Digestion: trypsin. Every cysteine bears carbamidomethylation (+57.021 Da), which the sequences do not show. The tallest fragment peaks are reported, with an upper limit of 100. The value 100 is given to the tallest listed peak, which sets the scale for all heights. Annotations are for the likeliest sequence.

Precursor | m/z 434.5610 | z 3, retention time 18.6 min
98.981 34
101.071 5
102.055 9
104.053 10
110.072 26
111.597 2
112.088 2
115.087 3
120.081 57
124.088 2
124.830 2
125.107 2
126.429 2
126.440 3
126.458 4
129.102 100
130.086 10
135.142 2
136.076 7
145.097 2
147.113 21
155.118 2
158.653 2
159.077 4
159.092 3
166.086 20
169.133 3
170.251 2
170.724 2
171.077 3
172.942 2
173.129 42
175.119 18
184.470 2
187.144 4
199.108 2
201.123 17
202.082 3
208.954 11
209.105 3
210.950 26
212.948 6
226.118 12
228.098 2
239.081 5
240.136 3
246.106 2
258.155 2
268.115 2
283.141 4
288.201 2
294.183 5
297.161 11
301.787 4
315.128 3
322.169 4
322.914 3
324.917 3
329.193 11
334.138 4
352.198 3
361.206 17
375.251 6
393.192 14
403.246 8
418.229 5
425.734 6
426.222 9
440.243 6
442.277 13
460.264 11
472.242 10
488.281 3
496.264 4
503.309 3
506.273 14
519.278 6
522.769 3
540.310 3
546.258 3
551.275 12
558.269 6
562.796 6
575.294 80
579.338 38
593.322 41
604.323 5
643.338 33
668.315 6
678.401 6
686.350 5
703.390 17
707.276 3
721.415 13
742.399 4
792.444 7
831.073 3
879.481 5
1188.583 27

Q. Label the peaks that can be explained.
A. immonium M at 104.053; immonium H at 110.072; immonium R-NH3 at 112.088; a2 at 173.129; y1 at 175.119; b2 at 201.123; int(SGT-H2O) at 228.098; b3-H2O at 240.136; int(SGT) at 246.106; y2-CH4SO at 258.155; y5++ at 322.169; y3-CH4SO at 329.193; y3 at 393.192; y8-CH4SO++ at 440.243; y4-CH4SO at 442.277; y8++ at 472.242; y4 at 506.273; y10-CH4SO++ at 519.278; y9++ at 522.769; y10++ at 551.275; y5-CH4SO at 579.338; y5 at 643.338; y6-CH4SO at 678.401; y6 at 742.399; y7-CH4SO at 792.444; y8-CH4SO at 879.481; y11 at 1188.583

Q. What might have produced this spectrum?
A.
1) LSGTSNVHLAM(+15.99)R 99%
Another precursor seems to contribute: RVFGDKF, charge 2, m/z 434.74; its peaks: y1 at 166.086; y2 at 294.183; b3 at 403.246; b4 at 460.264; b5 at 575.294; b6 at 703.390